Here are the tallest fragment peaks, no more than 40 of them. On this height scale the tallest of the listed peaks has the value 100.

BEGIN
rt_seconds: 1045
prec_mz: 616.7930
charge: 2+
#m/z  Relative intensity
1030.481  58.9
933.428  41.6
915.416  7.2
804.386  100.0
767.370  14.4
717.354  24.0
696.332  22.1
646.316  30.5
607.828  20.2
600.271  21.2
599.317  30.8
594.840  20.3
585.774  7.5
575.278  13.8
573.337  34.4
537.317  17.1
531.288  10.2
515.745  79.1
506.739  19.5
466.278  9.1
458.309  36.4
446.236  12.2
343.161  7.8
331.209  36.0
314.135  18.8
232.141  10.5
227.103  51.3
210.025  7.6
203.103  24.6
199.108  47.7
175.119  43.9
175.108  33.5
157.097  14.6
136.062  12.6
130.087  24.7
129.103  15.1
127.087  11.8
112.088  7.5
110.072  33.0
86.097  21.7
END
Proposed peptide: TTPESAAEDVGR (prob. 0.99)
Formula: C49H81N15O22 | Calculated mass: 1231.5681 Da | Precursor mass error: +2.7 ppm | Share of listed intensity explained: 66% | Order taken from the database: none
Peak annotations: 804.386 [y8], 515.745 [y10^2+], 1030.481 [y10], 227.103 [PE internal], 199.108 [TP internal], 175.119 [y1], 933.428 [y9], 331.209 [y3], 175.108 [a2], 646.316 [y6], 203.103 [b2], 717.354 [y7], 506.739 [y10-H2O^2+], 314.135 [PES internal], 129.103 [VG-CO internal], 157.097 [VG internal], 575.278 [y5], 446.236 [y4], 232.141 [y2], 112.088 [imm R-NH3], 915.416 [y9-H2O]

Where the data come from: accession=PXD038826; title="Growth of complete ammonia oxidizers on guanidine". The sample is from Candidatus Nitrospira inopinata. The proteins underwent trypsin digestion. MS/MS on Q Exactive HF, fragmentation by HCD.